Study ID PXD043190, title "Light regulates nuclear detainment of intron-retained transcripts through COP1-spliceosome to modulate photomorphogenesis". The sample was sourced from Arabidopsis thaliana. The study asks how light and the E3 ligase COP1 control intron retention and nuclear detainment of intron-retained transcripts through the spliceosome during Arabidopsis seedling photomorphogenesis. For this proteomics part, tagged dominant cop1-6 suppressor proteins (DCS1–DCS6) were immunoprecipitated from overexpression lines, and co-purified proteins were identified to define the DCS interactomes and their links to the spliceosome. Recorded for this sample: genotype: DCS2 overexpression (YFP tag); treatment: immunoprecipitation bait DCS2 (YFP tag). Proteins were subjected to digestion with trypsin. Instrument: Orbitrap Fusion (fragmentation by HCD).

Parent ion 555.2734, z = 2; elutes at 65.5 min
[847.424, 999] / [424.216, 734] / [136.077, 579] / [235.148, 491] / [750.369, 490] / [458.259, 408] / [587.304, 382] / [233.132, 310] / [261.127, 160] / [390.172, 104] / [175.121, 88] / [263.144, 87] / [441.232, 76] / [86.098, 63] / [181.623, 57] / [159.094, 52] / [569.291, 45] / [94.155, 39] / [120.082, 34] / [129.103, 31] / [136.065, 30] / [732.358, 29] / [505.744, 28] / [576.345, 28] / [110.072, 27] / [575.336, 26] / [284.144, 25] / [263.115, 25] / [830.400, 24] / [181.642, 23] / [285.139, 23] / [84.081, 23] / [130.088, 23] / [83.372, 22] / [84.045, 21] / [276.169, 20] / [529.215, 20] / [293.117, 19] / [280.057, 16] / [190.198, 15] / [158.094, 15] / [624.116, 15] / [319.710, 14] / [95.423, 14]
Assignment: VYPYEPWR
Estimated confidence: very strong, 99%
Competing matches: none
Modifications: none
Elemental formula: C55H72N12O13
Matched intensity: 90%
Cleavages seen: 6 of 7
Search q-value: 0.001
Source protein: Omega-6 fatty acid desaturase, chloroplastic (FAD6, P46312)
Position in protein: 197-204
Protein's organism: Arabidopsis thaliana
Order not fixed by the main ion series: P6-W7
Explained peaks: 84.045 = imm E-18, 136.077 = imm Y, 158.094 = y1-17, 159.094 = imm W, 175.121 = y1, 233.132 = YP-28 internal, 235.148 = a2, 261.127 = YP internal, 263.144 = b2, 284.144 = PW internal, 293.117 = YE internal, 390.172 = PYE internal, 424.216 = y6^2, 441.232 = y3-17, 458.259 = y3, 505.744 = y7^2, 569.291 = y4-18, 587.304 = y4, 732.358 = y5-18, 750.369 = y5, 830.400 = y6-17, 847.424 = y6